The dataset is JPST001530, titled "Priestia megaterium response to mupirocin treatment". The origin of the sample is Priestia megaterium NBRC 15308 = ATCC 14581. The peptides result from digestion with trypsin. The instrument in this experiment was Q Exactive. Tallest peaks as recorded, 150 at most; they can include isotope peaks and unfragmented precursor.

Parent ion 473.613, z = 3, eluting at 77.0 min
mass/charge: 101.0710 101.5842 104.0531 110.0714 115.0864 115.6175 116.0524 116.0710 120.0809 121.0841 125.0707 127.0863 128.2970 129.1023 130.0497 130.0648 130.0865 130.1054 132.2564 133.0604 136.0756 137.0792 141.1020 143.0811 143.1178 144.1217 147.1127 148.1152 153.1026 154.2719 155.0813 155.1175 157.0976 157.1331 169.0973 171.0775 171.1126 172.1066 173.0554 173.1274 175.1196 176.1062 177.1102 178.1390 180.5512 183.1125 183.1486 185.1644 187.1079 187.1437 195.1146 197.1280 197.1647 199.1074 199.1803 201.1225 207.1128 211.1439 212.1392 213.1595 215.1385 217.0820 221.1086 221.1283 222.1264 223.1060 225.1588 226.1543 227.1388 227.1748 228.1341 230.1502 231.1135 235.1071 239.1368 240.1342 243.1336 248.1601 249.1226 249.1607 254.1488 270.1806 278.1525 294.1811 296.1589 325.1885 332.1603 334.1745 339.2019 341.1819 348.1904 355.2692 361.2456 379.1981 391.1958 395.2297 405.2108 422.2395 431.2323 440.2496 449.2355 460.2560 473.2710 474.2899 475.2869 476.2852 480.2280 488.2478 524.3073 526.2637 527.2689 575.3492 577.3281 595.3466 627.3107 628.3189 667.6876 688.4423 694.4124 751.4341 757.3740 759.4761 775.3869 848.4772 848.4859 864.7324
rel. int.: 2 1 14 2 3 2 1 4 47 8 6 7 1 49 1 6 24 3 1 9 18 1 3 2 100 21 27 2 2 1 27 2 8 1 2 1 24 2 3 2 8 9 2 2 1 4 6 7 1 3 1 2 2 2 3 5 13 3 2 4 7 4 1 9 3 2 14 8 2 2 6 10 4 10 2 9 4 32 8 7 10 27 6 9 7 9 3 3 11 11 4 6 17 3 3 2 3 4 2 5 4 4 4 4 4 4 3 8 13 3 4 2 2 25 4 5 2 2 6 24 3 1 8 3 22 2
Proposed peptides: {"LGVISTPGVAYLTK": 0.99}
Mods: none
Elemental formula: C66H111N15O19
Calculated mass: 1417.8181 Da
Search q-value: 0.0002
From protein: Phosphoglucosamine mutase (glmM, A0A0B6APV2)
Protein positions: 74-87
Measured neutral mass: 1417.817 Da
Order not fixed by the main ion series: L1-G2, I4-T6
Interpreted peaks: 143.1178 = a2 | 129.1023 = y1-H2O | 248.1601 = y2 | 270.1806 = b3 | 155.0813 = internal PG | 147.1127 = y1 | 595.3466 = y5 | 171.1126 = b2 | 751.4341 = y7 | 130.0865 = y1-NH3 | 848.4859 = y8 | 144.1217 = a2 iso1 | 136.0756 = Imm-Y | 361.2456 = y3 | 207.1128 = internal AY-CO | 524.3073 = y4 | 235.1071 = internal AY | 254.1488 = internal PGV | 230.1502 = y2-H2O | 325.1885 = internal PGVA | 157.0976 = internal GV | 488.2478 = internal PGVAY | 185.1644 = internal VI-CO | 249.1607 = y2 iso1 | 215.1385 = internal LT | 127.0863 = internal PG-CO | 694.4124 = y6 | 228.1341 = internal GVA | 201.1225 = internal IS | 116.0710 = y2-NH3(2+) | 213.1595 = internal VI | 183.1125 = internal IS-H2O | 449.2355 = internal AYLT | 348.1904 = internal AYL | 334.1745 = internal VAY | 187.1437 = internal LT-CO | 391.1958 = internal GVAY | 148.1152 = y1 iso1 | 199.1074 = internal TP | 197.1280 = internal LT-H2O | 153.1026 = b2-H2O | 173.1274 = internal IS-CO | 577.3281 = y5-H2O | 137.0792 = Imm-Y iso1